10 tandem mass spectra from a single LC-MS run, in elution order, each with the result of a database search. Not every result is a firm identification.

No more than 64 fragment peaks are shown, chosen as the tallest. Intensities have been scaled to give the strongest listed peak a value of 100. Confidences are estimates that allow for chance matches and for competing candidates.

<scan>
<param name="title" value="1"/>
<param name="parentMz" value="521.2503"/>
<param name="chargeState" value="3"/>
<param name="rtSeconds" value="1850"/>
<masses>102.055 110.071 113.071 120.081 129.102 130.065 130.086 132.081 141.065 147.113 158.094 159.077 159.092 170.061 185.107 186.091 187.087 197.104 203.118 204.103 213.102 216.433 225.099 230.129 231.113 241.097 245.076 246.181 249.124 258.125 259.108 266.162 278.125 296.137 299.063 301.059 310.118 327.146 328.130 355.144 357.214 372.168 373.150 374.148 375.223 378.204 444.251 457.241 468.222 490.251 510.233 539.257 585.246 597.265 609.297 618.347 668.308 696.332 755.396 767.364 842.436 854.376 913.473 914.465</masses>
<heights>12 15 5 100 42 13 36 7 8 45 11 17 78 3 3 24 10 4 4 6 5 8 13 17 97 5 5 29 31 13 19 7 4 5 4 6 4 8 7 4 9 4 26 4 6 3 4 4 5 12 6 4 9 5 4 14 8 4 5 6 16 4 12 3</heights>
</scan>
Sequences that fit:
1. EFNAWASHKDEVK at M+1 (prob. 80%)
2. EFN[Deamidated]AWASHKDEVK (prob. 5%)
Taxon: Methanocaldococcus jannaschii
Matched peaks under the best match:
102.055  a1+
110.071  imm(H)
120.081  imm(F)
129.102  y1-H2O+
130.086  y1-NH3+
141.065  internal AS-H2O
147.113  y1+
159.077  internal AS
159.092  imm(W)
197.104  internal SH-CO
225.099  internal SH
230.129  internal AW-CO
245.076  internal DE
246.181  y2+
249.124  a2+
258.125  internal AW
259.108  b2-H2O+
266.162  internal HK
278.125  internal ASH-H2O
296.137  internal ASH
357.214  y3-H2O+
372.168  internal NAW
373.150  b3-H2O+
375.223  y3+
378.204  y6++
457.241  y8++
468.222  internal SHKD
490.251  y4+
510.233  internal HKDE
618.347  y5+
842.436  y7+
913.473  y8+

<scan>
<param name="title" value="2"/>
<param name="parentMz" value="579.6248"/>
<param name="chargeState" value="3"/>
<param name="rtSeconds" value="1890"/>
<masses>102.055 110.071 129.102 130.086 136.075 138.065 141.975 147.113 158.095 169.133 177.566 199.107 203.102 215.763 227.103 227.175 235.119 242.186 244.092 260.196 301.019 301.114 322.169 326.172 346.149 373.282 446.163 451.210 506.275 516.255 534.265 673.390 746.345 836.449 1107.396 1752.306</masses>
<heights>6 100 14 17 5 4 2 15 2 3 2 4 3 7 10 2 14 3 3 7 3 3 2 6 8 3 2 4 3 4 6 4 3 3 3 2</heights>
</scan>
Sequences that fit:
1. HPEVAHTEYGNEILK (prob. 99%)
Calculated monoisotopic mass: 1735.8529 Da; Taxon: Methanocaldococcus jannaschii; Specificity: one end was not made by the enzyme; Residues the ladder does not order: H1-P2, E3-A5, H6-E8, G10-E12
Matched peaks:
102.055  imm(E)
110.071  imm(H)
129.102  y1-H2O+
130.086  y1-NH3+
136.075  imm(Y)
147.113  y1+
199.107  internal PE-CO
227.103  internal PE
227.175  internal IL
235.119  b2+
242.186  y2-H2O+
244.092  internal NE
260.196  y2+
301.114  internal GNE
326.172  internal PEV
346.149  b3-H2O+
373.282  y3+
451.210  b8++
506.275  a5+
516.255  b5-H2O+
534.265  b5+
673.390  y6+
836.449  y7+

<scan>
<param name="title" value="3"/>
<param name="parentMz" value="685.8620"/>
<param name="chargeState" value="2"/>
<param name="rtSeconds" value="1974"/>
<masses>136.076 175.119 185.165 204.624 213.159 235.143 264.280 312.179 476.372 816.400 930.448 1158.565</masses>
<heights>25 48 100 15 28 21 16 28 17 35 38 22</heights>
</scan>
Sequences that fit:
1. VILDNGGQYVHR (prob. 90%)
Calculated monoisotopic mass: 1369.7102 Da; Taxon: Methanocaldococcus jannaschii; Specificity: one end was not made by the enzyme; Residues the ladder does not order: V1-I2, L3-D4, G6-V10
Matched peaks:
136.076  imm(Y)
175.119  y1+
185.165  a2+
213.159  b2+
312.179  y2+
816.400  y7+
930.448  y8+
1158.565  y10+

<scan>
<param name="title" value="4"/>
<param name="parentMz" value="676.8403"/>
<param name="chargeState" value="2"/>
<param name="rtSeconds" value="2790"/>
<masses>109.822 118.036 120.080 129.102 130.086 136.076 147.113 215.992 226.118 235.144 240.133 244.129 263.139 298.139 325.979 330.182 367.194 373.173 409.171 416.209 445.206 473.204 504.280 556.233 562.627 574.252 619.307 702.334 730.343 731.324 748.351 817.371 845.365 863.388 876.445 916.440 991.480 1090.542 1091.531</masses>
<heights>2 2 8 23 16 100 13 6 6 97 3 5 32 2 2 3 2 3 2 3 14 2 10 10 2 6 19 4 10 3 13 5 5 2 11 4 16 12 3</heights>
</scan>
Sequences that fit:
1. VYVDKEN[Ammonia-loss]DLFK (prob. 70%)
Matched peaks:
120.080  imm(F)
129.102  y1-H2O+
130.086  y1-NH3+
136.076  imm(Y)
147.113  y1+
235.144  a2+
244.129  internal DK
263.139  b2+
373.173  internal DKE
473.204  internal N[Ammonia-loss]DLF
504.280  y4-H2O+
619.307  y5+
730.343  y6-H2O+
731.324  y6-NH3+
748.351  y6+
876.445  y7+
991.480  y8+
1090.542  y9+

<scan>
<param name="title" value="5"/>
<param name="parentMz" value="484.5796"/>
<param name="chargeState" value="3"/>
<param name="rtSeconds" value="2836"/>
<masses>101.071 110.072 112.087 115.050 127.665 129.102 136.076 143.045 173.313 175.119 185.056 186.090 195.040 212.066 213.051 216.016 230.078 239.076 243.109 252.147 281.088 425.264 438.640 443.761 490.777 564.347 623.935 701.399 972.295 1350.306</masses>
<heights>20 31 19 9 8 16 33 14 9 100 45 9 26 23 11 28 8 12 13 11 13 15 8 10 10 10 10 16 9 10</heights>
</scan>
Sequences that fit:
1. DNGGQYVHRIHR (prob. 70%)
Matched peaks:
101.071  imm(Q)
110.072  imm(H)
112.087  imm(R-NH3)
115.050  internal GG
136.076  imm(Y)
175.119  y1+
212.066  b2-H2O+
213.051  b2-NH3+
230.078  b2+
243.109  internal GGQ
425.264  y3+
490.777  y7++
564.347  y4-NH3+
701.399  y5-NH3+

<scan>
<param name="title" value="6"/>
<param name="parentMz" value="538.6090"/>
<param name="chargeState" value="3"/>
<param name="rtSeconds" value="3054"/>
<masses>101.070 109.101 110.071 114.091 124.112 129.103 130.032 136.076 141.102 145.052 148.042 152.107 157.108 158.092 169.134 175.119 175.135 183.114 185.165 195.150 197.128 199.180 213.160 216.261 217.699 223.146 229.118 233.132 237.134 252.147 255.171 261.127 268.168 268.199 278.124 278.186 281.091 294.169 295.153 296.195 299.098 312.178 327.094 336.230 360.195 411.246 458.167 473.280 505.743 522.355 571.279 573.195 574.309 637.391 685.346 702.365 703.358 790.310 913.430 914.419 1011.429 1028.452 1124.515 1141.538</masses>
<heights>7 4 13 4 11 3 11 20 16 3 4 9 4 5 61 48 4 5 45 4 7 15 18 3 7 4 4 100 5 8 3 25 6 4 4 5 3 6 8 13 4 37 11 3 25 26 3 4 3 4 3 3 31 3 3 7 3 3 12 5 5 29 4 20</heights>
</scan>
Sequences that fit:
1. M[Oxidation]IVILDN[Ammonia-loss]GGQYVHR (prob. 70%)
Matched peaks:
101.070  imm(Q)
110.071  imm(H)
136.076  imm(Y)
157.108  y1-H2O+
158.092  y1-NH3+
175.119  y1+
185.165  internal IV-CO
197.128  b2-CH4SO+
213.160  internal IV
229.118  internal LD
233.132  a2+
237.134  internal VH
261.127  b2+
294.169  y2-H2O+
295.153  y2-NH3+
296.195  b3-CH4SO+
312.178  y2+
327.094  internal DN[Ammonia-loss]GG
360.195  b3+
411.246  y3+
473.280  b4+
571.279  y10++
574.309  y4+
637.391  b6-CH4SO+
685.346  y5-NH3+
702.365  y5+
913.430  y8+
1011.429  y9-NH3+
1028.452  y9+
1124.515  y10-NH3+
1141.538  y10+

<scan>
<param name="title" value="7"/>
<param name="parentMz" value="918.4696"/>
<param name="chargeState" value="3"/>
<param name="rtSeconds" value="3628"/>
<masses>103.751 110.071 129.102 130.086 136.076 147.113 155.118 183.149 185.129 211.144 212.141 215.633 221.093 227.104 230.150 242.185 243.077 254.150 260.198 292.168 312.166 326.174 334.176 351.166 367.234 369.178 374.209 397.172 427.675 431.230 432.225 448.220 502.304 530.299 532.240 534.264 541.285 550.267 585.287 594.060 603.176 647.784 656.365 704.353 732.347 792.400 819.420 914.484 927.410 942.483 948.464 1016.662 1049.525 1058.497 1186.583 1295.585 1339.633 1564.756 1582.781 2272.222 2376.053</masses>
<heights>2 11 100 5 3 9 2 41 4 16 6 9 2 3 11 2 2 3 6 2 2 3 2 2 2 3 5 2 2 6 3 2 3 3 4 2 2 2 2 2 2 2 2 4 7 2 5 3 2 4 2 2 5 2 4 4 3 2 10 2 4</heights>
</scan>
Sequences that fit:
1. TKPIYGVQFHPEVAHTEYGN[Ammonia-loss]EILK (prob. 35%)
Matched peaks:
110.071  imm(H)
129.102  y1-H2O+
130.086  y1-NH3+
136.076  imm(Y)
147.113  y1+
212.141  b2-H2O+
230.150  b2+
242.185  y2-H2O+
260.198  y2+
326.174  internal PEV
334.176  internal IYG
374.209  internal PIY
397.172  internal GN[Ammonia-loss]EI
431.230  internal PIYG
432.225  internal GVQF
448.220  internal YGVQ
502.304  internal KPIY
530.299  internal PIYGV
585.287  y10-NH3++
656.365  y6+
819.420  y7+
948.464  y8+
1049.525  y9+
1186.583  y10+
1564.756  y14-H2O+
1582.781  y14+

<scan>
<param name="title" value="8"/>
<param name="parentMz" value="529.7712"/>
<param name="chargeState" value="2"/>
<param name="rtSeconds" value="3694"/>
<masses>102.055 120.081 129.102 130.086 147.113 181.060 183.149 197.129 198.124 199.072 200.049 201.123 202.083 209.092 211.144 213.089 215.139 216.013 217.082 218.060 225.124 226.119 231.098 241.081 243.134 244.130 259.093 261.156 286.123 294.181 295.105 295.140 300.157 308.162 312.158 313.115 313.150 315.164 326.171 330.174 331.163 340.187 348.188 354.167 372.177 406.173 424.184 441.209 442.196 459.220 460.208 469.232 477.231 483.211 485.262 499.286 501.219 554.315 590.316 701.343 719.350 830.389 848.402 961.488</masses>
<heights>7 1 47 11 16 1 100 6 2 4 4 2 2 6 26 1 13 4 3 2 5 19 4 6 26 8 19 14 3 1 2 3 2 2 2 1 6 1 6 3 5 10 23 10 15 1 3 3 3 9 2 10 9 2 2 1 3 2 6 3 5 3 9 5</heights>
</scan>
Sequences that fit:
1. PLEEIESNK (prob. 99%)
Calculated monoisotopic mass: 1057.5292 Da; Taxon: Methanocaldococcus jannaschii; Specificity: one end was not made by the enzyme; Residues the ladder does not order: none
Matched peaks:
102.055  imm(E)
129.102  y1-H2O+
130.086  y1-NH3+
147.113  y1+
183.149  a2+
199.072  internal ES-H2O
202.083  internal SN
211.144  b2+
215.139  internal LE-CO
217.082  internal ES
225.124  internal LE-H2O
231.098  internal EE-CO
241.081  internal EE-H2O
243.134  internal LE
244.130  y2-NH3+
259.093  internal EE
261.156  y2+
330.174  y3-H2O+
331.163  y3-NH3+
340.187  b3+
348.188  y3+
354.167  internal LEE-H2O
372.177  internal LEE
459.220  y4-H2O+
460.208  y4-NH3+
469.232  b4+
477.231  y4+
485.262  internal LEEI
501.219  internal EEIE
590.316  y5+
701.343  y6-H2O+
719.350  y6+
830.389  y7-H2O+
848.402  y7+
961.488  y8+

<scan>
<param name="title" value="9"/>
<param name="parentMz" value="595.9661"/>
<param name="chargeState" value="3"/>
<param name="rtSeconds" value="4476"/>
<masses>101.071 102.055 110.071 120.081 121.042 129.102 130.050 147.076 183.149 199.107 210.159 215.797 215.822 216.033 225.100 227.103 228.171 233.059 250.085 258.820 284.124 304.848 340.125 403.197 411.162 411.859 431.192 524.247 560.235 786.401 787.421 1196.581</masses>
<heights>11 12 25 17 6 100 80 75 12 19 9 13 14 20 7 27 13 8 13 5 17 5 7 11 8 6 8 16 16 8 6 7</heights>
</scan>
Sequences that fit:
1. KVPEGFEILAHSDICQ (prob. 60%)
Matched peaks:
101.071  imm(Q)
102.055  imm(E)
110.071  imm(H)
120.081  imm(F)
130.050  y1-NH3+
147.076  y1+
210.159  b2-H2O+
228.171  b2+
233.059  y2-NH3+
250.085  y2+
284.124  internal PEG
340.125  internal HSD
411.162  internal AHSD
431.192  internal PEGF
560.235  internal PEGFE

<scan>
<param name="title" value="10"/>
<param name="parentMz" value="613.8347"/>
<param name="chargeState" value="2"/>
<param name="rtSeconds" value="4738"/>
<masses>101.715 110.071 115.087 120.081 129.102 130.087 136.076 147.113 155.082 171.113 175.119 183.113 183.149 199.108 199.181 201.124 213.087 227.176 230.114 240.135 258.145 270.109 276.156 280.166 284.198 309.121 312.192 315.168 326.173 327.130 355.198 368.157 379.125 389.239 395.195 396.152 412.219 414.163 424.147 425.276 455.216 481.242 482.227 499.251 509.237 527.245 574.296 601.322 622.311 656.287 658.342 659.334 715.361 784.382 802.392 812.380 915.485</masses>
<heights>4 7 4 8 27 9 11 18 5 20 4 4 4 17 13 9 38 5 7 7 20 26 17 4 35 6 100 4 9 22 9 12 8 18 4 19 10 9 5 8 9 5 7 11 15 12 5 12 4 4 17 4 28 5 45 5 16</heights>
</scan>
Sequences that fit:
1. [Formyl]-GIILSGGPDIEK (prob. 85%)
Calculated monoisotopic mass: 1225.6554 Da; Taxon: Methanocaldococcus jannaschii; Residues the ladder does not order: G1-I2, P8-D9
Matched peaks:
129.102  y1-H2O+
130.087  y1-NH3+
147.113  y1+
155.082  internal GP
171.113  a2+
183.113  internal LS-H2O
199.108  b2+
199.181  internal II-CO
201.124  internal LS
213.087  internal PD
227.176  internal II
258.145  y2-H2O+
270.109  internal GPD
276.156  y2+
284.198  a3+
312.192  b3+
315.168  internal LSGG
326.173  internal PDI
327.130  internal GGPD
389.239  y3+
425.276  b4+
455.216  internal PDIE
601.322  y5+
658.342  y6+
715.361  y7+
784.382  y8-H2O+
802.392  y8+
915.485  y9+

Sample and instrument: The sample under study is from Methanocaldococcus jannaschii. Purified protein run on 12% SDS-PAGE, band cut out, reduced with DTT, in-gel trypsin digestion, C18 desalting; nanoLC (PepMap C18, 25 cm) Q Exactive HF, positive mode, data-dependent top-15 HCD MS/MS. Experimental condition: material: purified recombinant glutamine amidotransferase, in-gel tryptic peptides; genotype: D110N substitution. The enzyme used for digestion was trypsin. Instrument = Q Exactive HF.